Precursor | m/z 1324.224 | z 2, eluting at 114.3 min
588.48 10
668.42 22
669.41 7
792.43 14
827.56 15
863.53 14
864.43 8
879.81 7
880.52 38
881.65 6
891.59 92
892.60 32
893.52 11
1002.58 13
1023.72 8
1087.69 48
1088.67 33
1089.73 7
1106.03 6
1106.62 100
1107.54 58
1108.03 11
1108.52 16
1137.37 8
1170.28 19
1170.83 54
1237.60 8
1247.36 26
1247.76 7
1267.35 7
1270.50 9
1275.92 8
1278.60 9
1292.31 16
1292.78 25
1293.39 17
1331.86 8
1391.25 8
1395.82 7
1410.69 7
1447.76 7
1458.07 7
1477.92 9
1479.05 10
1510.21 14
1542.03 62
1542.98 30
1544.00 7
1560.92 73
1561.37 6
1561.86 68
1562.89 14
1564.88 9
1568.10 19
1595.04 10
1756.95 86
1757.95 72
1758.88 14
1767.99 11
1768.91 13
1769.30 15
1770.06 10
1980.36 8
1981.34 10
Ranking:
#1 [TMTpro]-GILM[Oxidation]GVPVPFPIPEPDGC[Carbamidomethyl]K[TMTpro] (confidence 0.90)
Modified residues: a TMTpro tag on the N-terminus, oxidation on M4, carbamidomethylation on C18 and a TMTpro tag on K19
Theoretical neutral mass: 2646.4410 Da
Matched intensity: 59%
Bonds covered: 8 of 18
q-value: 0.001
Termini: one end was not made by the enzyme
What each peak is:
- b3, 588.48
- y3, 668.42
- y3 isotope, 669.41
- b5, 792.43
- y5-NH3 or a6, 863.53
- y5, 880.52
- y5 isotope, 881.65
- b6, 891.59
- b6 isotope, 892.60
- b8, 1087.69
- b8 isotope, 1088.67
- y7, 1106.62
- y7 isotope, 1107.54
- b10, 1331.86
- b12, 1542.03
- b12 isotope, 1542.98
- y11, 1560.92
- y13, 1756.95
- y13 isotope, 1757.95
- b14, 1767.99
- b14 isotope, 1768.91

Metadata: The biological source of the sample is Macaca mulatta. Sample conditions: run type: fraction series; material: seminal fluid; mixed conditions: pre-THC, moderate THC, heavy THC and post-discontinuation samples plus pooled reference. Enzyme used for proteolysis: trypsin. Tandem mass spectra were obtained on Orbitrap Fusion. Fragment masses are of low resolution, good to about 0.5 m/z.